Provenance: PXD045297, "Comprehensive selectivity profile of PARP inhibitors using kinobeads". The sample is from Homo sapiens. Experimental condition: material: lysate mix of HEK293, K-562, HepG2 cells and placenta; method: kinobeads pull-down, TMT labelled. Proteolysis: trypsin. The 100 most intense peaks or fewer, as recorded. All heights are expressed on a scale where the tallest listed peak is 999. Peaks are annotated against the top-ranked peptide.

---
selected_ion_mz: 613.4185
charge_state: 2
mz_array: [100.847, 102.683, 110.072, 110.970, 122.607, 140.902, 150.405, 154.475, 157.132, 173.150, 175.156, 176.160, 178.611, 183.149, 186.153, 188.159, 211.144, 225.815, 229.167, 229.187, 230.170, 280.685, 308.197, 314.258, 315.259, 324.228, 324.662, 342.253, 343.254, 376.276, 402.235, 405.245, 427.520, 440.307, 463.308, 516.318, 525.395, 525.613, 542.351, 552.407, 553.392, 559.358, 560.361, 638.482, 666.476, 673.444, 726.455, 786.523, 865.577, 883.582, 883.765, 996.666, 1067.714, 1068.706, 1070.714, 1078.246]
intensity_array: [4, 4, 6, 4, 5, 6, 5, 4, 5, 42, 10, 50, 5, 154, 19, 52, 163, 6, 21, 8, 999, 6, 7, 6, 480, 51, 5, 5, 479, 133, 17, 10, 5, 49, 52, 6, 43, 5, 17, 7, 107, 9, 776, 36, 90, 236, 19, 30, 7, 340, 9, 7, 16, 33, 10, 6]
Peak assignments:
376.276 y1 +K[+229.1629]
463.308 y2 +S
560.361 y3 +P
673.444 y4 +L
786.523 y5 +I
883.582 y6 +P
343.254 b1 +[+229.1629]-L
440.307 b2 +P
553.392 b3 +I
666.476 b4 +L
542.351 y3-H2O
865.577 y6-H2O
315.259 a1
525.395 a3
638.482 a4
183.149 internal PI-CO
211.144 internal PI
324.228 internal PIL
230.170 whole tag
Match: [+229.1629]-LPILPSK[+229.1629], very high, 99%
Mods: a TMT 6/10/11-plex tag on the N-terminus and a TMT 6/10/11-plex tag on K7; Elemental formula: C53[13C]8H106N10[15N]2O13; Theoretical neutral mass: 1224.8211 Da; Precursor error: +1.1 ppm; Intensity explained: 91%; Bond coverage: 6 of 6; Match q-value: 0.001; Order not fixed by the main ion series: none